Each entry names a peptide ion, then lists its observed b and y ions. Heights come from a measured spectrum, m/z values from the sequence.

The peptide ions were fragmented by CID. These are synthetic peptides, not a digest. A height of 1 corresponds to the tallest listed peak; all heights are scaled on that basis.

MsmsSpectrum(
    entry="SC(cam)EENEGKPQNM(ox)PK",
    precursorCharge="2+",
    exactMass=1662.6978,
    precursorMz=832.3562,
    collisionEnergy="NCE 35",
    msms={
    244.166: (0.03, "y2"),
    505.244: (0.03, "y4"),
    522.761: (0.08, "y9 2+"),
    579.782: (0.08, "y10 2+"),
    620.198: (0.11, "b5"),
    644.304: (0.05, "y11 2+"),
    708.825: (0.04, "y12 2+"),
    710.777: (0.12, "b12 2+"),
    730.355: (1.00, "y6"),
    749.241: (0.27, "b6"),
    759.303: (0.03, "b13 2+"),
    788.840: (0.04, "y13 2+"),
    806.262: (0.11, "b7"),
    858.450: (0.07, "y7"),
    915.472: (0.32, "y8"),
    934.357: (0.18, "b8"),
    1031.410: (0.05, "b9"),
    1044.514: (0.07, "y9"),
    1158.557: (0.08, "y10"),
    1273.511: (0.01, "b11"),
    1416.642: (0.04, "y12"),
    1420.547: (0.04, "b12")
}
)

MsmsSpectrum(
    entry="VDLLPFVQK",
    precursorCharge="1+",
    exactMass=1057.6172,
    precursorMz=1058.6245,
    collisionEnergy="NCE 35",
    msms={
    328.187: (0.01, "b3"),
    374.240: (0.05, "y3"),
    441.271: (0.03, "b4"),
    521.308: (0.02, "y4"),
    618.361: (1.00, "y5"),
    685.392: (0.06, "b6"),
    731.445: (0.06, "y6"),
    784.460: (0.12, "b7"),
    844.529: (0.49, "y7"),
    912.519: (0.07, "b8")
}
)

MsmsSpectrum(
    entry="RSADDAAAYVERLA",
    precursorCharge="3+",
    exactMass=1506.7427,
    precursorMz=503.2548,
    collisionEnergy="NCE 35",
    msms={
    203.139: (0.06, "y2"),
    294.179: (0.08, "y5 2+"),
    344.156: (0.15, "b7 2+"),
    359.240: (0.11, "y3"),
    375.711: (0.24, "y6 2+"),
    379.675: (0.40, "b8 2+"),
    411.229: (0.13, "y7 2+"),
    430.204: (0.02, "b4"),
    446.748: (0.01, "y8 2+"),
    461.207: (0.45, "b9 2+"),
    482.267: (0.01, "y9 2+"),
    488.283: (0.59, "y4"),
    510.741: (0.09, "b10 2+"),
    545.231: (0.02, "b5"),
    575.262: (0.19, "b11 2+"),
    587.351: (0.47, "y5"),
    616.269: (0.08, "b6"),
    653.313: (0.96, "b12 2+"),
    687.306: (0.20, "b7"),
    709.855: (1.00, "b13 2+"),
    750.414: (0.26, "y6"),
    758.343: (0.46, "b8"),
    821.452: (0.04, "y7"),
    921.406: (0.13, "b9")
}
)

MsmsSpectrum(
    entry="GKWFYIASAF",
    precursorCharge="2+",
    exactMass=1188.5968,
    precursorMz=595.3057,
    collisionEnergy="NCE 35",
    msms={
    186.124: (0.03, "b2"),
    237.123: (0.18, "y2"),
    324.155: (0.14, "y3"),
    372.203: (0.08, "b3"),
    395.193: (0.51, "y4"),
    398.213: (0.06, "b6 2+"),
    477.248: (0.03, "b8 2+"),
    508.277: (0.30, "y5"),
    512.766: (0.22, "b9 2+"),
    519.271: (0.49, "b4"),
    566.795: (0.05, "y9 2+"),
    671.340: (0.48, "y6"),
    682.335: (0.42, "b5"),
    795.419: (1.00, "b6"),
    818.408: (0.05, "y7"),
    866.456: (0.51, "b7"),
    953.488: (0.23, "b8"),
    1004.488: (0.16, "y8"),
    1024.525: (0.55, "b9")
}
)

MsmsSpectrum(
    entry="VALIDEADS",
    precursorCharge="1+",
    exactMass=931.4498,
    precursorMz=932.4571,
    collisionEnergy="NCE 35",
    msms={
    284.197: (0.02, "b3"),
    397.281: (0.05, "b4"),
    512.308: (0.08, "b5"),
    536.183: (0.06, "y5"),
    641.350: (0.20, "b6"),
    649.268: (0.09, "y6"),
    712.388: (0.49, "b7"),
    762.352: (0.14, "y7"),
    827.415: (1.00, "b8"),
    833.389: (0.01, "y8")
}
)

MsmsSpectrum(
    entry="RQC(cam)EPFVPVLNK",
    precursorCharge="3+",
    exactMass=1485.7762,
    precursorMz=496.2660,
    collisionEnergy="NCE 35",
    msms={
    285.684: (0.29, "y5 2+"),
    287.624: (0.02, "b4 2+"),
    335.218: (0.07, "y6 2+"),
    336.150: (0.02, "b5 2+"),
    374.240: (0.02, "y3"),
    409.684: (0.07, "b6 2+"),
    445.198: (0.07, "b3"),
    457.279: (0.11, "y8 2+"),
    459.219: (1.00, "b7 2+"),
    473.308: (0.02, "y4"),
    570.361: (0.69, "y5"),
    574.240: (0.06, "b4"),
    613.821: (0.02, "b10 2+"),
    669.429: (0.07, "y6"),
    670.843: (0.03, "b11 2+"),
    671.293: (0.02, "b5"),
    816.498: (0.01, "y7"),
    818.361: (0.11, "b6"),
    913.551: (0.02, "y8"),
    917.430: (0.09, "b7")
}
)

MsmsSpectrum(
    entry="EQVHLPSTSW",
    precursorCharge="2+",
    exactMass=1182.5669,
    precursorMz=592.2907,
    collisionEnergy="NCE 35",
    msms={
    205.097: (0.80, "y1"),
    258.108: (0.11, "b2"),
    292.129: (1.00, "y2"),
    357.177: (0.07, "b3"),
    393.177: (0.18, "y3"),
    396.206: (0.16, "b7 2+"),
    414.206: (0.05, "y7 2+"),
    446.730: (0.04, "b8 2+"),
    463.740: (0.27, "y8 2+"),
    480.209: (0.16, "y4"),
    490.246: (0.64, "b9 2+"),
    494.236: (0.11, "b4"),
    527.769: (0.18, "y9 2+"),
    577.262: (0.91, "y5"),
    607.320: (0.55, "b5"),
    690.346: (0.11, "y6"),
    704.373: (0.07, "b6"),
    791.405: (0.15, "b7"),
    827.405: (0.22, "y7"),
    892.452: (0.42, "b8"),
    926.473: (0.24, "y8"),
    979.484: (0.87, "b9")
}
)

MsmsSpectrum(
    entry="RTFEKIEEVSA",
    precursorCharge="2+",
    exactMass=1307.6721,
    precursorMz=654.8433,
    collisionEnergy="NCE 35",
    msms={
    258.156: (0.04, "b2"),
    276.155: (0.03, "y3"),
    331.685: (0.07, "b5 2+"),
    388.213: (0.04, "y7 2+"),
    405.224: (0.12, "b3"),
    452.735: (0.09, "y8 2+"),
    517.269: (0.17, "b8 2+"),
    526.269: (0.01, "y9 2+"),
    534.267: (0.48, "b4"),
    566.803: (1.00, "b9 2+"),
    610.320: (0.39, "b10 2+"),
    662.362: (0.20, "b5"),
    775.446: (0.31, "b6"),
    904.489: (0.22, "b7"),
    1033.531: (0.13, "b8"),
    1051.531: (0.02, "y9"),
    1132.600: (0.06, "b9"),
    1152.578: (0.01, "y10")
}
)